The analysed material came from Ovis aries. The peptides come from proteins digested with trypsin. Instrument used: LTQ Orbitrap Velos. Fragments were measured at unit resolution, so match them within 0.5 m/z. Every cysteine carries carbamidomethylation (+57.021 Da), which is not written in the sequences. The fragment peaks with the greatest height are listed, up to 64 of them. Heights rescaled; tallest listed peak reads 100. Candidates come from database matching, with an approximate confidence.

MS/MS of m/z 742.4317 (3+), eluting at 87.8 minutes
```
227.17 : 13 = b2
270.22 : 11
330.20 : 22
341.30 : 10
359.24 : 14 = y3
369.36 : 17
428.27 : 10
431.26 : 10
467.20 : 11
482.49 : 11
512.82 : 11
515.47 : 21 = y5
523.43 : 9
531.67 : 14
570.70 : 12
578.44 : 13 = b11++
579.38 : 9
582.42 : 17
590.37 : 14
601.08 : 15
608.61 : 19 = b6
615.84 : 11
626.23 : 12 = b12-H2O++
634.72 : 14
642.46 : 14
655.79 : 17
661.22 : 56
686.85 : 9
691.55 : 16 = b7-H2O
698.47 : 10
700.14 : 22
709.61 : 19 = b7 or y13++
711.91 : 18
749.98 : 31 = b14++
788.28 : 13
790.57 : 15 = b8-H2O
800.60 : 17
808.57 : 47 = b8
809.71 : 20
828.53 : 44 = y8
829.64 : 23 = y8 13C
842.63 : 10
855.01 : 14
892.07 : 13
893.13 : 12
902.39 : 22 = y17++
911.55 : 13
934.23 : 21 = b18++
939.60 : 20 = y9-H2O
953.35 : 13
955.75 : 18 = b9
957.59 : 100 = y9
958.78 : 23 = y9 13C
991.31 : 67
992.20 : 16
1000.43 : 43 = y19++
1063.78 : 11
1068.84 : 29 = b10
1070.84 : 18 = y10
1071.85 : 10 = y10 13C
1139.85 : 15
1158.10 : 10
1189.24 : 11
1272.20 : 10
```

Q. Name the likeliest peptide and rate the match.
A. LLPVGQTVFISIETPDGVLVK
Reliability: 0.99
Alternative assignments: none

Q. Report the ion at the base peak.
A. m/z 957.59 is y9: the last 9 residues (ETPDGVLVK), charge 1+.

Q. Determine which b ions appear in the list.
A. b2, b6, b8, b9, b10, b11, b14 and b18.

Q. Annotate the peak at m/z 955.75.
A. That's b9 at m/z 955.75, in other words the first 9 residues (LLPVGQTVF), charge 1+.

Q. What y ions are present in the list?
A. y3, y5, y8, y9, y10, y17 and y19.